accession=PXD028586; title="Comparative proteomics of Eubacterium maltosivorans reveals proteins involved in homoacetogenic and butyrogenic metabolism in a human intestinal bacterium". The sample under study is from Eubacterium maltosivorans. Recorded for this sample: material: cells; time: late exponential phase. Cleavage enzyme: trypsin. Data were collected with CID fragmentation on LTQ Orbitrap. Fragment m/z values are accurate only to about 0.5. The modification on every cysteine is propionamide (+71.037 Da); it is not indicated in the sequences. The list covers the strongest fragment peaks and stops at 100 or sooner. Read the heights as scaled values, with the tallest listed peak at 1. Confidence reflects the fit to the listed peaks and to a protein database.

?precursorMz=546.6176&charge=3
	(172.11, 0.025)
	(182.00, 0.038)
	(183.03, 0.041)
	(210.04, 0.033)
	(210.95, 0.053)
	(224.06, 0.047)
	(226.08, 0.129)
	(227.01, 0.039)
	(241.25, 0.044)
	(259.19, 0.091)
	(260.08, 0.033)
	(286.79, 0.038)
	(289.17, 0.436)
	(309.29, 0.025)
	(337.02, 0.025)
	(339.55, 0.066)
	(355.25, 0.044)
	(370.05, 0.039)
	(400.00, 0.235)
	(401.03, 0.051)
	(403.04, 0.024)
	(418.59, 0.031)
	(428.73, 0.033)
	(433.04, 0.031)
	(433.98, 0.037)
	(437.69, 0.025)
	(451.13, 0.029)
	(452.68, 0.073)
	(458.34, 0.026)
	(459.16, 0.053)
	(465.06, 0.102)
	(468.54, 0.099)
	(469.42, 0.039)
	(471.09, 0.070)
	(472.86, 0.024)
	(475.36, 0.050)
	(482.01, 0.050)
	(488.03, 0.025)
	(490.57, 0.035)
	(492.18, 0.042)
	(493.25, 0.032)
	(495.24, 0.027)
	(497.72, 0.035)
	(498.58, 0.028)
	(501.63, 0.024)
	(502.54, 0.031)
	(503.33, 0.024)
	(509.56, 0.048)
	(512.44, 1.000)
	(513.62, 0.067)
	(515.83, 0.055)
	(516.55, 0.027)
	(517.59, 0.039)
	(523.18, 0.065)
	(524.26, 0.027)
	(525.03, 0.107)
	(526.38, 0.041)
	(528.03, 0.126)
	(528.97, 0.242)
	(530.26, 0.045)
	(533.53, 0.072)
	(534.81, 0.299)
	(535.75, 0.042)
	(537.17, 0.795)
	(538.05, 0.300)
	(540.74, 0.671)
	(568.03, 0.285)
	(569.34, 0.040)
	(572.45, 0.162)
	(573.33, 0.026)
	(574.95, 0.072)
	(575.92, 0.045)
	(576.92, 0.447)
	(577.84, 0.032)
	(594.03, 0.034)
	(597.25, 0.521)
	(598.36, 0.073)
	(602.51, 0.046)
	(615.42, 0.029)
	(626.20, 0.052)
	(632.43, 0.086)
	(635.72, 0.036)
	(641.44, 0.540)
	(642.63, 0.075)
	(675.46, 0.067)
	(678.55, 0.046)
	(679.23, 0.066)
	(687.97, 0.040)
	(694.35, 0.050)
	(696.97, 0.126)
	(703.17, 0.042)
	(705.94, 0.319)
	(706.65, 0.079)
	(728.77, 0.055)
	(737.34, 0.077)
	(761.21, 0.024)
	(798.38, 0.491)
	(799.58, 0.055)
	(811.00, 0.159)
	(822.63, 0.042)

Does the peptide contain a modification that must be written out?
No modifications to list.

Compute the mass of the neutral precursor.
The neutral mass is 1636.831 Da, from (m/z − 1.00728) × 3.

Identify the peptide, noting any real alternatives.
QVEEEPKPEPQTVK
Confidence: confident, 99%

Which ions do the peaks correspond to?
400.00 = y7(2+) | 475.36 = y4 | 512.44 = y9(2+) | 525.03 = b9-18(2+) | 540.74 = p-18(3+) | 568.03 = y10-18(2+) | 572.45 = y5 | 573.33 = y5 M+1 | 576.92 = y10(2+) | 597.25 = b5-18 | 598.36 = b5-18 M+1 | 632.43 = y11-18(2+) | 641.44 = y11(2+) | 696.97 = b12(2+) or y12-18(2+) | 705.94 = y12(2+) | 798.38 = y7 | 799.58 = y7 M+1

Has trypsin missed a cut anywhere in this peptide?
No site was missed.

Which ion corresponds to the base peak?
m/z 512.44: y9(2+), the last 9 residues (PKPEPQTVK), charge 2+.

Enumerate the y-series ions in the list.
y4, y5, y7, y9, y10, y11 and y12.